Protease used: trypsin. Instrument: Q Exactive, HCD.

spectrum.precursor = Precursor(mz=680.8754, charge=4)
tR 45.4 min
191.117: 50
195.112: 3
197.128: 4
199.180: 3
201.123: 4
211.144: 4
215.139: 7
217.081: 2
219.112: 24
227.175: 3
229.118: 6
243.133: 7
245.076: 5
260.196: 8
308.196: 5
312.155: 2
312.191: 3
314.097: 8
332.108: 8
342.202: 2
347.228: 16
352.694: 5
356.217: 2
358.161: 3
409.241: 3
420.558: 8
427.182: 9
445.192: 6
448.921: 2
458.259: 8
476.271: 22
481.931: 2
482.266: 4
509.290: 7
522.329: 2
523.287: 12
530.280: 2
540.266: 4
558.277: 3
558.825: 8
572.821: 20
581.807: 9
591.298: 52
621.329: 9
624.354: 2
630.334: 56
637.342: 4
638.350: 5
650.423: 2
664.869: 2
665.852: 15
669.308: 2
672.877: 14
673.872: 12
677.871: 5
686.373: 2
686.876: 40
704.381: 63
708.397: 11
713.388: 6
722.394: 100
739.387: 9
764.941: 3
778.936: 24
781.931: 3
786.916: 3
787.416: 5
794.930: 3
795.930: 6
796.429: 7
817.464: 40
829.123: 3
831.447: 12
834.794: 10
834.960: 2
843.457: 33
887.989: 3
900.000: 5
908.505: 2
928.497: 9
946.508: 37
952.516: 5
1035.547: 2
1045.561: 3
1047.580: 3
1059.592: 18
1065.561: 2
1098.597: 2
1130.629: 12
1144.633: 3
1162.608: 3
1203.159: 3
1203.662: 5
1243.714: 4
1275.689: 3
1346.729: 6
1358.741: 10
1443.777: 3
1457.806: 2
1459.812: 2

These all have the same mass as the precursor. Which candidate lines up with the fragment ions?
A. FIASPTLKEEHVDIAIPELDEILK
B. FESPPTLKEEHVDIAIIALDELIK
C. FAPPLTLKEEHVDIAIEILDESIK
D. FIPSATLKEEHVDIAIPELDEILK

Candidate C, FAPPLTLKEEHVDIAIEILDESIK.

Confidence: 0.99
Ion assignments:
- 191.117: a2+
- 195.112: PP internal
- 197.128: LT-H2O internal
- 199.180: IL-CO internal
- 201.123: SI internal
- 211.144: PL internal
- 215.139: LT internal
- 217.081: ES internal
- 219.112: b2+
- 227.175: IL internal
- 229.118: DI internal
- 243.133: IE internal
- 245.076: DE internal
- 260.196: y2+
- 308.196: PPL internal
- 312.191: PLT internal
- 314.097: DES-H2O internal
- 332.108: DES internal
- 342.202: ILD internal
- 347.228: y3+
- 352.694: y6++
- 356.217: IEI internal
- 358.161: LDE internal
- 409.241: y7++
- 445.192: LDES internal
- 458.259: y4-H2O+
- 476.271: y4+
- 522.329: PPLTL internal
- 591.298: y5+
- 650.423: PPLTLK internal
- 686.373: y6-H2O+
- 704.381: y6+
- 739.387: b13++
- 786.916: b14-H2O++
- 787.416: b14-NH3++
- 795.930: b14++
- 796.429: b14++ 13C
- 817.464: y7+
- 831.447: b15++
- 834.794: y22+++
- 887.989: b16++
- 928.497: y8-H2O+
- 946.508: y8+
- 952.516: b17++
- 1059.592: y9+
- 1130.629: y10+
- 1203.159: y21++
- 1203.662: y21++ 13C
- 1243.714: y11+
- 1358.741: y12+
- 1457.806: y13+